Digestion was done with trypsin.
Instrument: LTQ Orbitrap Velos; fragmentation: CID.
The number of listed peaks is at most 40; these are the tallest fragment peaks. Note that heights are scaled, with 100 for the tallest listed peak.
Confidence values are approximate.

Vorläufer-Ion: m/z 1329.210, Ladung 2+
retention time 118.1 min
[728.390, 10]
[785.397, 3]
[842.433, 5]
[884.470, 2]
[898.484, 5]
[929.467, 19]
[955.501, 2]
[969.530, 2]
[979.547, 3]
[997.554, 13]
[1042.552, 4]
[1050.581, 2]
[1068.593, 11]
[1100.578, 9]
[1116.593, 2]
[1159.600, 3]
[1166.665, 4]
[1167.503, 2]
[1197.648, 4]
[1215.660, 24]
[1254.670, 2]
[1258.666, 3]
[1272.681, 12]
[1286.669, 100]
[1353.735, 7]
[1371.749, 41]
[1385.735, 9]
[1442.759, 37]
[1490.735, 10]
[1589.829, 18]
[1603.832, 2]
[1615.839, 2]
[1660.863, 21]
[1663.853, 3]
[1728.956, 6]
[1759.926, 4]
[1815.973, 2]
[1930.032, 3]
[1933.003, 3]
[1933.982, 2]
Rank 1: VIESGLADLVAFGVPFISNPDLVER
Confidence: 0.90
Formula: C122H193N29O37 | Cleavages seen: 11 of 24 | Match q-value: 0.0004
Matched peaks: 728.390 (y6), 785.397 (b8), 842.433 (y7), 898.484 (b9), 929.467 (y8), 979.547 (b10-H2O), 997.554 (b10), 1042.552 (y9), 1050.581 (b11-H2O), 1068.593 (b11), 1197.648 (b12-H2O), 1215.660 (b12), 1254.670 (b13-H2O), 1272.681 (b13), 1286.669 (y11), 1353.735 (b14-H2O), 1371.749 (b14), 1385.735 (y12), 1442.759 (y13), 1589.829 (y14), 1660.863 (y15), 1728.956 (b17), 1759.926 (y16), 1815.973 (b18), 1930.032 (b19)